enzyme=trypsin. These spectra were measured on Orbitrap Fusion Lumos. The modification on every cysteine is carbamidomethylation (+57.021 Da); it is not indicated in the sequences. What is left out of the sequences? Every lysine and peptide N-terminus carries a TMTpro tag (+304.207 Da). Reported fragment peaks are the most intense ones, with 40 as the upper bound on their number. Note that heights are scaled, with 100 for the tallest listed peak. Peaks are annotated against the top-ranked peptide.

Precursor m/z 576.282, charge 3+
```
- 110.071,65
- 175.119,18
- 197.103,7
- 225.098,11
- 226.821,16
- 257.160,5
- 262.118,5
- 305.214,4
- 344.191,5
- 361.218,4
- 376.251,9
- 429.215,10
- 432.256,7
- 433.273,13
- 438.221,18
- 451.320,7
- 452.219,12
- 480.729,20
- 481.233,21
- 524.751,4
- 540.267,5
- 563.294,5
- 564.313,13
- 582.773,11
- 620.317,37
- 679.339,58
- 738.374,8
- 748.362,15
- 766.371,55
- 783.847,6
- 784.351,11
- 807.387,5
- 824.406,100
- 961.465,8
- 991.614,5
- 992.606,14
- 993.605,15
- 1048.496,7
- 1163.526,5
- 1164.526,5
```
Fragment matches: 175.12 y1 +R, 361.22 y3 +SV, 432.26 y4 +A, 563.29 y5 +M, 620.32 y6 +G, 824.41 y8 +GF, 961.47 y9 +H, 481.23 y9^2+, 1048.50 y10 +S, 524.75 y10^2+, 1163.53 y11 +D, 376.25 b1 +A, 433.27 b2 +G, 564.31 b3 +M, 679.34 b4 +D, 766.37 b5 +S, 452.22 b6^2+ +H, 480.73 b7^2+ +G, 582.77 b9^2+ +FG, 257.16 y2-17, 344.19 y3-17, 807.39 y8-17, 748.36 b5-18, 738.37 a5, 197.10 internal SH-28, 225.10 internal SH, 262.12 internal GFG, 110.07 immonium H, 305.21 whole tag, 1164.53 y11 M+1
Likeliest peptide: AGMDSHGFGMASVR
Match probability: 99%
Molecular formula: C66[13C]7H116N20[15N]2O22S2; Theoretical neutral mass: 1725.8251 Da; Matched intensity: 83%; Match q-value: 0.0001; Measured neutral mass: 1725.824 Da